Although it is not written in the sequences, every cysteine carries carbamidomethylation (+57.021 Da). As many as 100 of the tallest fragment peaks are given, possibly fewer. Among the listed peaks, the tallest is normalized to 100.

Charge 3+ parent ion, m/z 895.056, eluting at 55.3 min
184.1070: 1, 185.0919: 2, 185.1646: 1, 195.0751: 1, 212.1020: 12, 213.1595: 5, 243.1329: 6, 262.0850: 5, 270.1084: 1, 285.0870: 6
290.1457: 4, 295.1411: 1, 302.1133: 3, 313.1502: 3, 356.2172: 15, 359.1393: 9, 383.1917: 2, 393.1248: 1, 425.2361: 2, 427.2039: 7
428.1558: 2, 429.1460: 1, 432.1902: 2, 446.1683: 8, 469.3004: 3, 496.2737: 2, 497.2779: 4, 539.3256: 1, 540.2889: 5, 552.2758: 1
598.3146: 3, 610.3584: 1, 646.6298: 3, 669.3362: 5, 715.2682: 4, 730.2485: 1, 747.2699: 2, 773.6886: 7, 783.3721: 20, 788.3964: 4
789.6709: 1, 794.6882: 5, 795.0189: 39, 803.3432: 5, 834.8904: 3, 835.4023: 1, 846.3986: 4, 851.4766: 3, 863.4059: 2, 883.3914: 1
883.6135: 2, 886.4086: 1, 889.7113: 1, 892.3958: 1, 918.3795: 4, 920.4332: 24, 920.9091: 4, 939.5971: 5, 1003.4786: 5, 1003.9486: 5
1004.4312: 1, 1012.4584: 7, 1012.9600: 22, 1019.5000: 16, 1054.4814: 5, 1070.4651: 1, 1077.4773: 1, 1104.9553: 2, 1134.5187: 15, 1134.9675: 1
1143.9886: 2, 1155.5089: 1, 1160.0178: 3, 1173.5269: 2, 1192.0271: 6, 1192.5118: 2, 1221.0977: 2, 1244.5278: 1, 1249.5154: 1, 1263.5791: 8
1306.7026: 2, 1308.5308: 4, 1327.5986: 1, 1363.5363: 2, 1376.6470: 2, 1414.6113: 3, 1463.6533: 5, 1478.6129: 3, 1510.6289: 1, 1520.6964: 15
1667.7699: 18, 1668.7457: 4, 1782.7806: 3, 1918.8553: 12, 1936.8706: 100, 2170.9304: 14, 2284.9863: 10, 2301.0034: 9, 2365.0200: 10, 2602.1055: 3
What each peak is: 290.1457: y2, 427.2039: y3, 540.2889: y4, 669.3362: y5, 783.3721: y6, 920.4332: y7, 1019.5000: y8, 1134.5187: y9, 1263.5791: y10, 1376.6470: y11, 1520.6964: y13, 1667.7699: y14, 1782.7806: y15, 1936.8706: y17, 1012.4584: y18 2+, 2170.9304: y19, 2284.9863: y20, 794.6882: y21 3+, 302.1133: b2, 747.2699: b6, 883.3914: y15-NH3 2+, 1918.8553: y17-H2O, 1003.9486: y18-NH3 2+, 2365.0200: y21-NH3, 730.2485: b6-NH3, 184.1070: int(PN-CO), 185.0919: int(SP), 212.1020: int(PN), 243.1329: int(LE), 262.0850: int(NM(ox)), 270.1084: int(PGD), 359.1393: int(PNM(ox)), 446.1683: int(PNM(ox)S)
Proposed peptides:
* WDPNM(ox)SPGDFGSLEDVHNEIHDR (99%)
Modified residues: oxidation on M5 | Molecular formula: C114H163N33O41S | Backbone bonds with an ion: 18 of 22 | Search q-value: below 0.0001 | Protein's organism: Sordaria macrospora | Neutral mass: 2682.146 Da | Order not fixed by the main ion series: W1-D2, P7-G8, G11-S12, D22-R23

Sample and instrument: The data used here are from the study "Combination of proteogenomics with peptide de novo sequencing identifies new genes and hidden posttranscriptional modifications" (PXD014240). The sample material stems from Sordaria macrospora. Experimental condition: strain: R19027 (wild type); genotype: wild type; genome: PRJNA391581; material: mycelium; time: 7 days; medium: BMM liquid medium; method: trypsin digestion, pH 8. Cleavage enzyme: trypsin.